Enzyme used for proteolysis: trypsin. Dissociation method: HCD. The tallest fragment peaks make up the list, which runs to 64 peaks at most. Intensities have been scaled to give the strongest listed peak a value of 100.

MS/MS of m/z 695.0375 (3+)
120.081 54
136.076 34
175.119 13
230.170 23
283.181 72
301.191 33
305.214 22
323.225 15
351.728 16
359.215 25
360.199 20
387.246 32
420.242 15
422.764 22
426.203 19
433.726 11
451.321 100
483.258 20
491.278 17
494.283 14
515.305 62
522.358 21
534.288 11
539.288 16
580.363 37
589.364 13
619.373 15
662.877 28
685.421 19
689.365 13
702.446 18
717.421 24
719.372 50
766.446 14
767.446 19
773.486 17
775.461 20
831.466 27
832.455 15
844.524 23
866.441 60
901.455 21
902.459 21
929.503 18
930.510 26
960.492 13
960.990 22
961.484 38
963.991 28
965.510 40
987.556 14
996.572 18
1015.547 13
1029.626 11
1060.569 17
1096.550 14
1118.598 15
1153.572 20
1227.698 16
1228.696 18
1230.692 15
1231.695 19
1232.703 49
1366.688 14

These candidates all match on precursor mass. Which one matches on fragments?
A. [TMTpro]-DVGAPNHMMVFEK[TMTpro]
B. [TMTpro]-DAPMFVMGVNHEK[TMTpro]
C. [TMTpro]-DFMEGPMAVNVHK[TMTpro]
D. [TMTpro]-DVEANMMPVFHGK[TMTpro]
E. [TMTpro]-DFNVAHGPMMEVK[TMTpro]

Pick B, [TMTpro]-DAPMFVMGVNHEK[TMTpro]. Matches (b and y ions) = 3 for A, 16 for B, 2 for C, 2 for D and 2 for E.

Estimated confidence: high, 99%
Assignments: {"451.321": "y1", "580.363": "y2", "717.421": "y3", "359.215": "y3++", "831.466": "y4", "987.556": "y6", "494.283": "y6++", "1118.598": "y7", "420.242": "b1", "491.278": "b2", "719.372": "b4", "866.441": "b5", "965.510": "b6", "1096.550": "b7", "1153.572": "b8", "1366.688": "b10", "689.365": "precursor-NH3+++", "120.081": "immonium F", "305.214": "intact tag"}